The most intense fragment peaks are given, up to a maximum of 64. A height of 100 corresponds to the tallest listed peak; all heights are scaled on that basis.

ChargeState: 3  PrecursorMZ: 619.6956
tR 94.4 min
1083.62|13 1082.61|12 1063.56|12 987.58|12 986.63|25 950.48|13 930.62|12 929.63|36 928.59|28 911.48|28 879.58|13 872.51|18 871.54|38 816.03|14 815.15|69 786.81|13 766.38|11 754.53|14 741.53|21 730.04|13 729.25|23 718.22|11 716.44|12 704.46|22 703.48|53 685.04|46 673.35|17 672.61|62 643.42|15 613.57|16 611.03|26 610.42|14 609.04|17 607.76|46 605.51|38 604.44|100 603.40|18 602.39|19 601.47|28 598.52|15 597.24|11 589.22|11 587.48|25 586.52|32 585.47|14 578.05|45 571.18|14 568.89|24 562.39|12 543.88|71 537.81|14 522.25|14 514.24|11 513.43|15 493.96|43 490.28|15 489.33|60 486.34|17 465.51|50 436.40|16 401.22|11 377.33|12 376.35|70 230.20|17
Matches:
#1 VEGDLK(tmt)GPEVDIK(tmt) [0.50]
#2 VEGDLK(tmt)GPEVDLK(tmt) [0.50]
Fragment annotation (best match): 376.35 [y1], 489.33 [y2], 604.44 [y3], 703.48 [y4], 929.63 [y6], 465.51 [y6^2], 986.63 [y7], 493.96 [y7^2], 672.61 [y8^2], 729.25 [y9^2], 786.81 [y10^2], 815.15 [y11^2], 543.88 [y11^3], 879.58 [y12^2], 401.22 [b4], 871.54 [b6], 436.40 [b6^2], 928.59 [b7], 513.43 [b8^2], 578.05 [b9^2], 685.04 [b11^2], 741.53 [b12^2], 568.89 [b9-H2O^2], 486.34 [a5 or y9^3], 377.33 [y1 isotope], 490.28 [y2 isotope], 605.51 [y3 isotope], 704.46 [y4 isotope], 872.51 [b6 isotope], 930.62 [y6 isotope], 987.58 [y7 isotope]

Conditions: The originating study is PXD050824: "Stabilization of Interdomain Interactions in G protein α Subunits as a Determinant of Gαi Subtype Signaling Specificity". The sample under study is from Homo sapiens. Digested with trypsin. Spectra were recorded on Orbitrap Fusion using CID fragmentation. MS2 resolution: low (0.5 m/z tolerance).